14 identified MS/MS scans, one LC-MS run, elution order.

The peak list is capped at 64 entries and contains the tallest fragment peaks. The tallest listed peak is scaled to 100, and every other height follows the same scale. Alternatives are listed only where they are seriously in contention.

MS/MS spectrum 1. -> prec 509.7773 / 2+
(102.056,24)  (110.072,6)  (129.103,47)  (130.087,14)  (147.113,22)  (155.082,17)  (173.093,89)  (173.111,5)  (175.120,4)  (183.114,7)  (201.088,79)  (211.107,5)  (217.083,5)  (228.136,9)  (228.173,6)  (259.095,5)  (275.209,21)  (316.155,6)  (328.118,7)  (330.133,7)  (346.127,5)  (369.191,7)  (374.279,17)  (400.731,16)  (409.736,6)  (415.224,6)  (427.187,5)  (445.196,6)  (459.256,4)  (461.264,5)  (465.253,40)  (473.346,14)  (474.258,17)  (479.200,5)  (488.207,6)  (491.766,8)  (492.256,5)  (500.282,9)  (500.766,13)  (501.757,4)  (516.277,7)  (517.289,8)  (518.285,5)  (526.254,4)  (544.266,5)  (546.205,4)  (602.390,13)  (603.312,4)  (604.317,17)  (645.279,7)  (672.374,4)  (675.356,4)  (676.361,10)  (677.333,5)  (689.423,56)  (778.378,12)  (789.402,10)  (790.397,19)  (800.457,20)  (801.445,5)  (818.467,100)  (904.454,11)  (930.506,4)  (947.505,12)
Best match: AEESEVVKK, 99%
Peak labels: 102.056 E immonium, 129.103 y(1)-18, 130.087 y(1)-17, 147.113 y(1), 173.093 a(2), 201.088 b(2), 217.083 internal-ES, 228.173 internal-VK, 259.095 internal-EE, 275.209 y(2), 328.118 internal-EES-18, 330.133 b(3), 346.127 internal-EES, 374.279 y(3), 400.731 y(7)-18^2+, 409.736 y(7)^2+, 415.224 internal-SEVV, 445.196 internal-ESEV, 465.253 y(8)-18^2+, 473.346 y(4), 474.258 y(8)^2+, 500.766 prec-18^2+, 546.205 b(5), 602.390 y(5), 645.279 b(6), 689.423 y(6), 800.457 y(7)-18, 801.445 y(7)-17, 818.467 y(7), 947.505 y(8)

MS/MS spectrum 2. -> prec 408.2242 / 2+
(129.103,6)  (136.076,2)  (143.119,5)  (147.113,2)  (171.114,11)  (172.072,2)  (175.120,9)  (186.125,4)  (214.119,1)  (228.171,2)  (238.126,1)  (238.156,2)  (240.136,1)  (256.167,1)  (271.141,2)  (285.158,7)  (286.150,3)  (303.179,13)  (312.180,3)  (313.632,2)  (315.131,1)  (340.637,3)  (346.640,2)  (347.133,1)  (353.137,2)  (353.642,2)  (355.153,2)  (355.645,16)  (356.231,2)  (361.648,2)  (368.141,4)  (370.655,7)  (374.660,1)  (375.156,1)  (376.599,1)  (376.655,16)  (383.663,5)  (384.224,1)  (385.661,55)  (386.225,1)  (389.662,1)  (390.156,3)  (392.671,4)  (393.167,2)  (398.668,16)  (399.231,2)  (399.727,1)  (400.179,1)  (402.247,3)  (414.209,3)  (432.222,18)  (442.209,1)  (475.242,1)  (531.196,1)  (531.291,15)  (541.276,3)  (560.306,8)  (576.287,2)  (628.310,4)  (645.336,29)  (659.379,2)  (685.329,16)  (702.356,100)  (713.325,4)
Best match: IGNVEQR, 99%
Peak labels: 143.119 a(2), 171.114 b(2), 172.072 internal-GN, 175.120 y(1), 186.125 internal-NV-28, 214.119 internal-NV, 271.141 internal-GNV, 285.158 b(3), 286.150 y(2)-17, 303.179 y(2), 356.231 a(4), 384.224 b(4), 414.209 y(3)-18, 432.222 y(3), 531.291 y(4), 628.310 y(5)-17, 645.336 y(5), 685.329 y(6)-17, 702.356 y(6)

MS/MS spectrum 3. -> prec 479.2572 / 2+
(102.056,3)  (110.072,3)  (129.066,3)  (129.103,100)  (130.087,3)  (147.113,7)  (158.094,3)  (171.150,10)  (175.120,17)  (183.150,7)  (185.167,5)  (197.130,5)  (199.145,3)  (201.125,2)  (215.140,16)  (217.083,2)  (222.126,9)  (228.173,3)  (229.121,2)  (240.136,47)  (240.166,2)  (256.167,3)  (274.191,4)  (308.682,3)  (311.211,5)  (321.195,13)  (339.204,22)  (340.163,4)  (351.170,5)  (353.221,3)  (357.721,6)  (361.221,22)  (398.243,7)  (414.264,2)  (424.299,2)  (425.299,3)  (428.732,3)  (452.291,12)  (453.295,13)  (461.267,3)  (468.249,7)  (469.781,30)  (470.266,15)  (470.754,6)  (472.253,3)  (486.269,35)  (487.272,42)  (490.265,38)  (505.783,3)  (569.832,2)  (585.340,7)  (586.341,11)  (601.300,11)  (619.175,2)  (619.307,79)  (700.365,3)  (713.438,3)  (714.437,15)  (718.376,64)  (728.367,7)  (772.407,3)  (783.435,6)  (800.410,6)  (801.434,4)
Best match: (-17.03)-QKVEESVR, 99%
Peak labels: 102.056 E immonium, 158.094 y(1)-17, 175.120 y(1), 201.125 internal-VE-28, 217.083 internal-ES, 222.126 b(2)-18, 228.173 internal-KV, 229.121 internal-VE, 240.136 b(2), 274.191 y(2), 311.211 a(3), 321.195 b(3)-18, 339.204 b(3), 361.221 y(3), 468.249 b(4), 472.253 y(4)-18, 490.265 y(4), 601.300 y(5)-18, 619.307 y(5), 700.365 y(6)-18, 718.376 y(6)

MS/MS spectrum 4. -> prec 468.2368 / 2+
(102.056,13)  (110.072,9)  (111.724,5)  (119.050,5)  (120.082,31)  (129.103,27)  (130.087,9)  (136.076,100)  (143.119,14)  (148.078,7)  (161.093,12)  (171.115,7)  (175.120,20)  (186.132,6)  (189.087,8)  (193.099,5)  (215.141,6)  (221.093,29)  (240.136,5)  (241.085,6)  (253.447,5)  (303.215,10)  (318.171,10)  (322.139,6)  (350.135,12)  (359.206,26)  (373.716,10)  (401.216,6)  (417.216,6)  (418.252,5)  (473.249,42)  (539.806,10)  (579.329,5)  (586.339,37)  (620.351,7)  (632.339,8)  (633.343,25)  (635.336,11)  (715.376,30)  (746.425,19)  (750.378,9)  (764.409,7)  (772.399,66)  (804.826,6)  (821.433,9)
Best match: YGEINPSR, 99%
Peak labels: 102.056 E immonium, 136.076 Y immonium, 175.120 y(1), 193.099 a(2), 221.093 b(2), 322.139 a(3), 350.135 b(3), 359.206 y(3), 473.249 y(4), 586.339 y(5), 715.376 y(6), 772.399 y(7)

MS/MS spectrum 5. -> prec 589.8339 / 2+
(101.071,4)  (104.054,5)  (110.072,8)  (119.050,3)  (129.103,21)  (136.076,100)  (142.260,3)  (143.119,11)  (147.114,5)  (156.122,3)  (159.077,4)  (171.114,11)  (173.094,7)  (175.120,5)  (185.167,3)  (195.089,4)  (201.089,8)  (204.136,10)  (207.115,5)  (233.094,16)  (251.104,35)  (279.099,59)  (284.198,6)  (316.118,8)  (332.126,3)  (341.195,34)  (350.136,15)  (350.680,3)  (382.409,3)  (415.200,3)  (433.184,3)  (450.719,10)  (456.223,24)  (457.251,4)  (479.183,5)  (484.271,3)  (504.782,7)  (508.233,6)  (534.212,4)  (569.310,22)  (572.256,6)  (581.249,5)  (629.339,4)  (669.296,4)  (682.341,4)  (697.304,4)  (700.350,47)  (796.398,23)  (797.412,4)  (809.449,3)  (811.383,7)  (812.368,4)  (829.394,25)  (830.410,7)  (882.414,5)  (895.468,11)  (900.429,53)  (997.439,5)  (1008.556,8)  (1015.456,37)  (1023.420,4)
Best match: AVLVGDRTYGK, 95%
Peak labels: 129.103 y(1)-18, 136.076 Y immonium, 143.119 a(2), 147.114 y(1), 171.114 b(2), 204.136 y(2), 284.198 b(3), 504.782 y(9)^2+, 796.398 y(7), 895.468 y(8), 1008.556 y(9)

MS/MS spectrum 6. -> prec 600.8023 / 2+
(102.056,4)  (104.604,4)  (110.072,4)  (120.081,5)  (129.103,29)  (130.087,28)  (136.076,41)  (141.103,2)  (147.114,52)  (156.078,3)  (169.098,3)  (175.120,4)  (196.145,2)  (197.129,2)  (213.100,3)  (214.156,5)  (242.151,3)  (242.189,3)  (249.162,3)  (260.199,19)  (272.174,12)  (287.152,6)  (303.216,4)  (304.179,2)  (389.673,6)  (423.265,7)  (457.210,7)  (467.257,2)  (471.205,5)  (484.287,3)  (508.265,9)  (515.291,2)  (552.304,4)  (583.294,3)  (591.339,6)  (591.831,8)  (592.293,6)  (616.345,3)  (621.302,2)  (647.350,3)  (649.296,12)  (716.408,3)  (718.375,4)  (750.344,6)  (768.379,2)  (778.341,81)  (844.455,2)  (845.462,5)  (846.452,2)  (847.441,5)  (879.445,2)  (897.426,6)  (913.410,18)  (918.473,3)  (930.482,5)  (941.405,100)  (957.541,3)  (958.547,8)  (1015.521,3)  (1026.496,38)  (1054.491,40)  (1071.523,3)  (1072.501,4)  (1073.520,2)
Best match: FRESEEYIK, 99%
Peak labels: 102.056 E immonium, 120.081 F immonium, 129.103 y(1)-18, 130.087 y(1)-17, 136.076 Y immonium, 147.114 y(1), 242.189 y(2)-18, 260.199 y(2), 287.152 b(2)-17, 304.179 b(2), 389.673 b(6)^2+, 423.265 y(3), 471.205 b(7)^2+, 552.304 y(4), 592.293 prec-17^2+, 621.302 a(5), 649.296 b(5), 750.344 a(6), 768.379 y(6), 778.341 b(6), 897.426 y(7), 913.410 a(7), 941.405 b(7), 1026.496 a(8), 1054.491 b(8)

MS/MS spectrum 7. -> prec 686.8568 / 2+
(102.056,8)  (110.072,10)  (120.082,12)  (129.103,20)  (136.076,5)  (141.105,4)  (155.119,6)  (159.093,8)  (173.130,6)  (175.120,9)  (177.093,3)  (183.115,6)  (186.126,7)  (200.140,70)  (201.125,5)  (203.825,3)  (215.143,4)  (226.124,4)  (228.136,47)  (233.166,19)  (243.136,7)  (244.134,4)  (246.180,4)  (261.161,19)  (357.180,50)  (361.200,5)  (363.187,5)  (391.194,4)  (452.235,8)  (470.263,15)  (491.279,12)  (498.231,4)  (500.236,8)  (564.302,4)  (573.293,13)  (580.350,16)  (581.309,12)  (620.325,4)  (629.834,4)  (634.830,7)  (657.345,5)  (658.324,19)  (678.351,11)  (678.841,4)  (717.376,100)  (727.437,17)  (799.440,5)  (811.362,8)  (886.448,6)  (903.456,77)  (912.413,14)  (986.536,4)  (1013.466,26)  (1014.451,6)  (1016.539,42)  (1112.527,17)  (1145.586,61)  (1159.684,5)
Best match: NIEIWPEKGMR, 99%
Peak labels: 102.056 E immonium, 159.093 W immonium, 175.120 y(1), 186.126 internal-KG, 200.140 a(2), 228.136 b(2), 243.136 internal-IE, 357.180 b(3), 363.187 y(3), 452.235 y(7)^2+, 470.263 b(4), 491.279 y(4), 573.293 y(9)^2+, 620.325 y(5), 629.834 y(10)^2+, 678.351 prec-17^2+, 717.376 y(6), 903.456 y(7), 1016.539 y(8), 1145.586 y(9)

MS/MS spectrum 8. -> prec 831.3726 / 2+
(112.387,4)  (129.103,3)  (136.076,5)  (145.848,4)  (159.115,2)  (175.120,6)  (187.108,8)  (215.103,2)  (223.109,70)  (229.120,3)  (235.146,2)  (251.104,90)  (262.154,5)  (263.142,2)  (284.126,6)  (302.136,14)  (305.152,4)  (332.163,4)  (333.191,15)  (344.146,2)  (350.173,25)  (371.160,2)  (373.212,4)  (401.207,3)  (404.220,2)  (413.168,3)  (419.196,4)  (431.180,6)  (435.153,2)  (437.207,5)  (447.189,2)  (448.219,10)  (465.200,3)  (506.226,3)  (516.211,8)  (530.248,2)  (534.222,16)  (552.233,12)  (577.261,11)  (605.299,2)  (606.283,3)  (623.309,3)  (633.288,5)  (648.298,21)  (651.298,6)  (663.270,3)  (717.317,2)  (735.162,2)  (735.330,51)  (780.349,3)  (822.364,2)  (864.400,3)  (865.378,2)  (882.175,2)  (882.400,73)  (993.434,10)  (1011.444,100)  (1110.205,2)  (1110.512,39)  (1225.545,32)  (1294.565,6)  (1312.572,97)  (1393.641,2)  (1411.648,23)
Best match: SYVSDVEFSAEDASR, 99%
Peak labels: 136.076 Y immonium, 159.115 internal-VS-28, 175.120 y(1), 187.108 internal-VS, 215.103 internal-DV, 223.109 a(2), 229.120 internal-VE, 235.146 internal-YV-28, 251.104 b(2), 262.154 y(2), 263.142 internal-YV, 284.126 internal-VSD-18, 302.136 internal-VSD, 332.163 b(3)-18, 333.191 y(3), 344.146 internal-DVE, 350.173 b(3), 401.207 internal-VSDV, 419.196 b(4)-18, 431.180 internal-SDVE, 437.207 b(4), 448.219 y(4), 465.200 internal-YVSD, 506.226 y(9)^2+, 534.222 b(5)-18, 552.233 b(5), 577.261 y(5), 623.309 a(6), 633.288 b(6)-18, 648.298 y(6), 651.298 b(6), 717.317 y(7)-18, 735.330 y(7), 780.349 b(7), 822.364 prec-18^2+, 865.378 y(8)-17, 882.400 y(8), 993.434 y(9)-18, 1011.444 y(9), 1110.512 y(10), 1225.545 y(11), 1294.565 y(12)-18, 1312.572 y(12), 1393.641 y(13)-18, 1411.648 y(13)

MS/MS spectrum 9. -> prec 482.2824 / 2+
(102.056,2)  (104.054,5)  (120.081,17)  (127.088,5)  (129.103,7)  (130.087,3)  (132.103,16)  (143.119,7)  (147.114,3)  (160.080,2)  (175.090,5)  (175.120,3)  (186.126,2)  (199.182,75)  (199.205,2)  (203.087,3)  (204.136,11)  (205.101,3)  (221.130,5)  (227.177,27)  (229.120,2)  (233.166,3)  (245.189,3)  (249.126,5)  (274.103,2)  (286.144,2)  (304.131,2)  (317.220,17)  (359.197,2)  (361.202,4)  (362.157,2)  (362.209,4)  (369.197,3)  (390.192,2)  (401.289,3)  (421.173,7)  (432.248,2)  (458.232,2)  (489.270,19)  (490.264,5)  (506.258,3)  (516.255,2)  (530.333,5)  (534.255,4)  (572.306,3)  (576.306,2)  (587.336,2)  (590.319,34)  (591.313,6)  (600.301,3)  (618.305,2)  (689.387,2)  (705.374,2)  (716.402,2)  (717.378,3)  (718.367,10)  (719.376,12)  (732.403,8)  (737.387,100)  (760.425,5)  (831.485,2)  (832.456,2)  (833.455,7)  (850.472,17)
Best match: LLFTGDLGK, 99%
Peak labels: 120.081 F immonium, 129.103 y(1)-18, 130.087 y(1)-17, 147.114 y(1), 186.126 y(2)-18, 199.182 a(2), 204.136 y(2), 221.130 internal-FT-28, 227.177 b(2), 229.120 internal-DL, 249.126 internal-FT, 274.103 internal-TGD, 286.144 internal-GDL, 317.220 y(3), 362.209 internal-LFT, 369.197 y(7)^2+, 421.173 internal-FTGD, 432.248 y(4), 489.270 y(5), 572.306 y(6)-18, 590.319 y(6), 719.376 y(7)-18, 737.387 y(7), 760.425 b(7), 832.456 y(8)-18, 850.472 y(8)

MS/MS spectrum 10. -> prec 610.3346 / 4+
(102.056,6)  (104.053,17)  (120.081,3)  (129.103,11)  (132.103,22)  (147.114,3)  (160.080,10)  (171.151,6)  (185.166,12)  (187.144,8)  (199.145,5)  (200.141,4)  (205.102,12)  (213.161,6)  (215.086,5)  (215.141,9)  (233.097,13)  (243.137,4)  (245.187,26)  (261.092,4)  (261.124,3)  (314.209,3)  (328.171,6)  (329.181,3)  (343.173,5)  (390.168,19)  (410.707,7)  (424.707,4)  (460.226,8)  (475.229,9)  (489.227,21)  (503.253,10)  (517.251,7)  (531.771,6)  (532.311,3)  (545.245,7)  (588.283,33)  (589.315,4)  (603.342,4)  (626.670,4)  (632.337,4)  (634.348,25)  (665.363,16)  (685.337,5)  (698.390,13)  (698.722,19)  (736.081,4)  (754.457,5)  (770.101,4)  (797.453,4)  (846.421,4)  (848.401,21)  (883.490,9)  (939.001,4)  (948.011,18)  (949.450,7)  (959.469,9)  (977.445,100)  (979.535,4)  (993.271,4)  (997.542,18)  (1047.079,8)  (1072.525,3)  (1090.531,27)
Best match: MTIVVEGDDRVLEQVTKQLHK, 90%
Peak labels: 102.056 E immonium, 104.053 M immonium, 129.103 y(1)-18, 147.114 y(1), 205.102 a(2), 215.086 b(2)-18, 233.097 b(2), 314.209 internal-TIV, 328.171 b(3)-18, 329.181 internal-QVT, 589.315 y(15)^3+, 632.337 y(16)^3+, 665.363 y(17)^3+, 698.390 y(18)^3+, 698.722 y(18)^3+ M+1, 736.081 y(19)^3+, 754.457 y(6), 797.453 y(13)^2+, 883.490 y(15)^2+, 939.001 y(16)-18^2+, 948.011 y(16)^2+, 997.542 y(17)^2+, 1047.079 y(18)^2+

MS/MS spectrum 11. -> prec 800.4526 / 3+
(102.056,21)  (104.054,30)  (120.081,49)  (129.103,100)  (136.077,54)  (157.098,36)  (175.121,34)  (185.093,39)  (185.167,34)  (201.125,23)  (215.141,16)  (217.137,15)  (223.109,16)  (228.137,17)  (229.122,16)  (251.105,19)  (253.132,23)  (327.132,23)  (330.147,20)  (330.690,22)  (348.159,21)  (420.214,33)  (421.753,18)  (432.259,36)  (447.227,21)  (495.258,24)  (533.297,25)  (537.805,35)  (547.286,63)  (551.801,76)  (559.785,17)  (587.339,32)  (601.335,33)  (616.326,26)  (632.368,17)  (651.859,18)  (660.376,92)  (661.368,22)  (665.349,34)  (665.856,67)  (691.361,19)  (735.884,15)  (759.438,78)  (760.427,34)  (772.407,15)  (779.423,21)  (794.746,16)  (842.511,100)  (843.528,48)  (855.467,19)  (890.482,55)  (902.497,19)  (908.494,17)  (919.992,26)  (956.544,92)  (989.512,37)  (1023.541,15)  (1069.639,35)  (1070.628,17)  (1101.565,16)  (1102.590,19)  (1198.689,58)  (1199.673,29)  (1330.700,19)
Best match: IFREKDAELVEINPLVLSGEK, 90%
Peak labels: 102.056 E immonium, 120.081 F immonium, 129.103 y(1)-18, 420.214 y(4), 421.753 y(8)^2+, 495.258 b(8)^2+, 533.297 y(5), 551.801 b(9)^2+, 601.335 b(10)^2+, 632.368 y(6), 665.856 b(11)^2+, 772.407 b(6)-17, 779.423 b(13)^2+, 842.511 y(8), 956.544 y(9), 989.512 b(8), 1069.639 y(10), 1102.590 b(9), 1198.689 y(11), 1330.700 b(11)

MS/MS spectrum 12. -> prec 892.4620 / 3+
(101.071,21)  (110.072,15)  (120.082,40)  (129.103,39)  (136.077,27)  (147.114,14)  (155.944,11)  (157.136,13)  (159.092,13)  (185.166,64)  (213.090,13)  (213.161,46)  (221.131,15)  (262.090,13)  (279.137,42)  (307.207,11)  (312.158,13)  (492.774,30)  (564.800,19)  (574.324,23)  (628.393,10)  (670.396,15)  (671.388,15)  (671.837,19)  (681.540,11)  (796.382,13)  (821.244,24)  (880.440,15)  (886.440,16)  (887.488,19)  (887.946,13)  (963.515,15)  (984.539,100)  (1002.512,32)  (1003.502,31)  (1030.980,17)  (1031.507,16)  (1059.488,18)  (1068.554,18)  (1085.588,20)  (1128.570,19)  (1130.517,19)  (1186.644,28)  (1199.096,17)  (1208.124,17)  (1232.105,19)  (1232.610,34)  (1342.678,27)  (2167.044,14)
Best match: VLAETRPDVM(+15.99)VDFTTPDVVAENIK, 90%
Peak labels: 120.082 F immonium, 129.103 y(1)-18, 147.114 y(1), 185.166 a(2), 213.090 internal-PD, 213.161 b(2), 312.158 internal-PDV, 492.774 y(9)^2+, 564.800 b(10)^2+, 574.324 y(5), 670.396 b(6), 671.837 b(12)^2+, 886.440 b(16)-17^2+, 887.488 y(8), 963.515 b(9)-18, 984.539 y(9), 1003.502 y(18)^2+, 1068.554 y(10)-17, 1085.588 y(10), 1128.570 b(10), 1186.644 y(11), 1232.105 y(22)^2+, 1232.610 y(22)^2+ M+1, 1342.678 b(12)

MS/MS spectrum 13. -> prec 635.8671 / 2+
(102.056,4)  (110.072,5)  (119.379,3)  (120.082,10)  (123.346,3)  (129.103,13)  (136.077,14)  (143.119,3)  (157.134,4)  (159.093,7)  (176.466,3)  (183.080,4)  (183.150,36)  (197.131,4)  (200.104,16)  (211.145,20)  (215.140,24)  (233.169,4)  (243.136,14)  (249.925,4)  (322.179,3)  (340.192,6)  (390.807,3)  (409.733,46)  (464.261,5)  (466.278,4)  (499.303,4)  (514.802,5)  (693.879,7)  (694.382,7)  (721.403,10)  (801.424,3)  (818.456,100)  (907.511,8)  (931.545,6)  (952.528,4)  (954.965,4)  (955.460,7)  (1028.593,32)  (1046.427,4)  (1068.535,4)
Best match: EIPLPSGIAFAR, 99%
Peak labels: 102.056 a(1), 120.082 F immonium, 183.150 internal-IP-28, 211.145 internal-IP, 215.140 a(2), 243.136 b(2), 322.179 b(3)-18, 340.192 b(3), 409.733 y(8)^2+, 464.261 y(4), 466.278 y(9)^2+, 514.802 y(10)^2+, 694.382 b(7), 721.403 y(7), 801.424 y(8)-17, 818.456 y(8), 931.545 y(9), 1028.593 y(10)

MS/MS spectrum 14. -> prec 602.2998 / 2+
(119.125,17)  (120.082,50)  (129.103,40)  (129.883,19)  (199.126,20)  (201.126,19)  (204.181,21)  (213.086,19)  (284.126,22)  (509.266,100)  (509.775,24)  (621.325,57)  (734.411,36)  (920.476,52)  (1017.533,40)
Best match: ADPGELMMALR, 90%
Peak labels: 213.086 internal-DP, 284.126 b(3), 509.266 y(9)^2+, 621.325 y(5), 734.411 y(6), 920.476 y(8), 1017.533 y(9)

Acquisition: Sample: Desulfofundulus sp. TPOSR. Sample conditions: strain: TPOSR (DSM 110707); genome: GCF_011393055.1; material: cells; treatment: methanol (20 mM) as electron donor; time: mid-exponential phase. Enzyme used for proteolysis: trypsin. MS instrument: Orbitrap Exploris 480 | fragmentation: HCD.